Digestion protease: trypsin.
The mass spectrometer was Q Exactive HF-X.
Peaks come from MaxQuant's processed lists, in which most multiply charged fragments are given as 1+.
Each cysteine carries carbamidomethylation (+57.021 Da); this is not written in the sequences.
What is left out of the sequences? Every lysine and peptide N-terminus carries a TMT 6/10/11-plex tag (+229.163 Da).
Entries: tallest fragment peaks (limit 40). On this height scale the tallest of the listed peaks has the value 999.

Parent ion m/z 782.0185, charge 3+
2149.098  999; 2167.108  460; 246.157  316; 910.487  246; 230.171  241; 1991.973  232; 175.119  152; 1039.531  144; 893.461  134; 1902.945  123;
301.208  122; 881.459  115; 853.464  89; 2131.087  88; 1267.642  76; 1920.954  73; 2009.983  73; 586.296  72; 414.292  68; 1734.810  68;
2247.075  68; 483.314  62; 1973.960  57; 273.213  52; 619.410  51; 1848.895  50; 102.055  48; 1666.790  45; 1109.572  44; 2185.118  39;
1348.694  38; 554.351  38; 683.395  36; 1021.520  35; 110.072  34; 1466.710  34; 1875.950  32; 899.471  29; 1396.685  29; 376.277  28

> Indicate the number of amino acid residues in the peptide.
The peptide has 19 residues.

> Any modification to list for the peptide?
Yes. Mods: phosphorylation on S3 and phosphorylation on S6.

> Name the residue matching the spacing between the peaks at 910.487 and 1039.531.
The interval measures 129.044 and matches glutamate (E), residue mass 129.043.

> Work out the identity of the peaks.
246.16 [y2], 910.49 [y9], 230.17 [tag ion], 175.12 [y1], 1039.53 [y10], 893.46 [y9-NH3], 301.21 [b1], 1267.64 [y12], 586.30 [y6], 414.29 [b2], 483.31 [b3-H3PO4], 273.21 [a1], 102.06 [imm. E], 554.35 [b4-H3PO4], 683.40 [b5-H3PO4], 1021.52 [y10-H2O], 1396.69 [y13]

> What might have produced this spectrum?
ALS(ph)AES(ph)EVEEPARGPGEAR
Estimated confidence: almost certain, 99%
Next best: none

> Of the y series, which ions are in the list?
y1, y2, y6, y9, y10, y12 and y13.

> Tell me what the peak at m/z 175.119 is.
That peak, m/z 175.119, is y1: the last residue (R), charge 1+.

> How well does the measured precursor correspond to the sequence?
The calculated m/z equals 782.0189; accordingly, the error equals -0.5 ppm.